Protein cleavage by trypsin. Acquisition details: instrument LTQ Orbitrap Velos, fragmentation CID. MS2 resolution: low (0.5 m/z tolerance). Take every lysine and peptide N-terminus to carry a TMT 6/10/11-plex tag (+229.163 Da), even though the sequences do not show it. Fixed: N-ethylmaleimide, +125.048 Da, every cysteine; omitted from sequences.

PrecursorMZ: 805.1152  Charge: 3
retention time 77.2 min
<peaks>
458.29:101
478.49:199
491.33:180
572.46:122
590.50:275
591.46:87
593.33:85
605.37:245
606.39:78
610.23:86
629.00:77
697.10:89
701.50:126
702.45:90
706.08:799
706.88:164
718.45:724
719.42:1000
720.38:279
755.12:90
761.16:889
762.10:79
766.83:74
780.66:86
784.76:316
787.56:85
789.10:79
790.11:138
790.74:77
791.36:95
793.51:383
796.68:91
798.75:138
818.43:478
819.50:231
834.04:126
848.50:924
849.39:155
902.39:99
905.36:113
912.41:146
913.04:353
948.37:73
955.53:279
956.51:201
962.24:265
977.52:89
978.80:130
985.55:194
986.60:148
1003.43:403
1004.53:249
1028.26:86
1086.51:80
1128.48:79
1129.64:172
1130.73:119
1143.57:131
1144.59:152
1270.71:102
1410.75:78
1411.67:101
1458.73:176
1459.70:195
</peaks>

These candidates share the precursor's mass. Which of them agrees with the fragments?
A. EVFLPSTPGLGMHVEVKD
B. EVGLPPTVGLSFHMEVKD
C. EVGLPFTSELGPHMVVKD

(A)
Matched b and y ions: 26 for A, 9 for B and 7 for C.

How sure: firm
Ions assigned:
- 458.29: b2
- 478.49: y6 2+
- 491.33: y2
- 572.46: y8 2+ or y3-H2O
- 590.50: y3
- 591.46: y3 iso1
- 605.37: b3
- 606.39: b3 iso1
- 629.00: y9 2+
- 706.08: y11 2+
- 718.45: b4
- 719.42: y4
- 720.38: y4 iso1
- 761.16: b17 3+
- 818.43: y5
- 819.50: y5 iso1
- 902.39: b6
- 912.41: b15 2+
- 955.53: y6
- 956.51: y6 iso1
- 962.24: b16 2+
- 978.80: y16 2+
- 985.55: b7-H2O
- 986.60: b7-H2O iso1
- 1003.43: b7
- 1004.53: b7 iso1
- 1028.26: y17 2+
- 1086.51: y7
- 1143.57: y8
- 1270.71: b10
- 1410.75: y11
- 1458.73: b12
- 1459.70: b12 iso1